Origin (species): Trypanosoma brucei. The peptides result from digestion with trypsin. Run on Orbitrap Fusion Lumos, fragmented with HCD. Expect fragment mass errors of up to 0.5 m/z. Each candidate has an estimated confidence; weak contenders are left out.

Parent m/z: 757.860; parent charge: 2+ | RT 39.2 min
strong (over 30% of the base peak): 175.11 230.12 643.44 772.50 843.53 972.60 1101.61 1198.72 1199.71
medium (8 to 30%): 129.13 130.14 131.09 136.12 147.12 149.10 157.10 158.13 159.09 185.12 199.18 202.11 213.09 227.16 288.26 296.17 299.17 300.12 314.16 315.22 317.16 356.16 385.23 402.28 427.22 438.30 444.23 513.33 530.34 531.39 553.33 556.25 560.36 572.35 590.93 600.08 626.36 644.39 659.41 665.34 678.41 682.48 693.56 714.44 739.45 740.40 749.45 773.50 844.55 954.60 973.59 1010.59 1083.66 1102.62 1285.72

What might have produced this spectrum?
NDSPEEAELQNIR
Assignment confidence: 99%

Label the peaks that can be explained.
1198.72: y10+
230.12: b2+
972.60: y8+
843.53: y7+
1199.71: y10+ M+1
772.50: y6+
643.44: y5+
175.11: y1+
1101.61: y9+
600.08: y10++
530.34: y4+
973.59: y8+ M+1
844.55: y7+ M+1
1285.72: y11+
299.17: b3-H2O+
213.09: b2-NH3+
402.28: y3+
317.16: b3+
1102.62: y9+ M+1
644.39: y5+ M+1
157.10: y1-H2O+
288.26: y2+
202.11: a2+
954.60: y8-H2O+
513.33: y4-NH3+
773.50: y6+ M+1
385.23: y3-NH3+
531.39: y4+ M+1

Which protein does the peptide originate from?
Uncharacterized protein (Tb11.01.7900, Q381G4), residues 71 to 83.

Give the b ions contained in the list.
b2 and b3.

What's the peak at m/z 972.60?
m/z 972.60 is labelled y8+, which refers to the last 8 residues (EAELQNIR), charge 1+.

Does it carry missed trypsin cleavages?
No missed sites.